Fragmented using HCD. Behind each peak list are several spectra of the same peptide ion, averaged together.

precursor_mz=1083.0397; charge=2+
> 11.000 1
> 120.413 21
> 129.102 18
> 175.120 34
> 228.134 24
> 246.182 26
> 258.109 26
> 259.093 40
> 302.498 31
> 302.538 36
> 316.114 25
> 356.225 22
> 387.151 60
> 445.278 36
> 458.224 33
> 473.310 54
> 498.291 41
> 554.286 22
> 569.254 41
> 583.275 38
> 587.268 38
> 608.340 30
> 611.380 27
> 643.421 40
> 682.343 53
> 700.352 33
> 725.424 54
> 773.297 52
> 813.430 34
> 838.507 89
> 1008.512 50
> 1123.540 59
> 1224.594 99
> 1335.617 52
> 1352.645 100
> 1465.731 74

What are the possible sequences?
AGEEVTLLQTDANTNYAQVK, very high, 99%

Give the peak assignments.
129.10  y1-H2O
228.13  internal QV
246.18  y2
258.11  b3
259.09  internal EE
316.11  internal GEE
356.23  y3-H2O
387.15  b4
445.28  y4
458.22  internal LQTD
569.25  b6-H2O
587.27  b6
608.34  y5
682.34  b7-H2O
700.35  b7
813.43  b8
1008.51  y9
1123.54  y10
1224.59  y11
1335.62  y12-NH3
1352.65  y12
1465.73  y13

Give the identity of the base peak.
You are looking at y12 at m/z 1352.645, which corresponds to the last 12 residues (QTDANTNYAQVK), charge 1+.

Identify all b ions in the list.
b3, b4, b6, b7 and b8.

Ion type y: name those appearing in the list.
y2, y4, y5, y9, y10, y11, y12 and y13.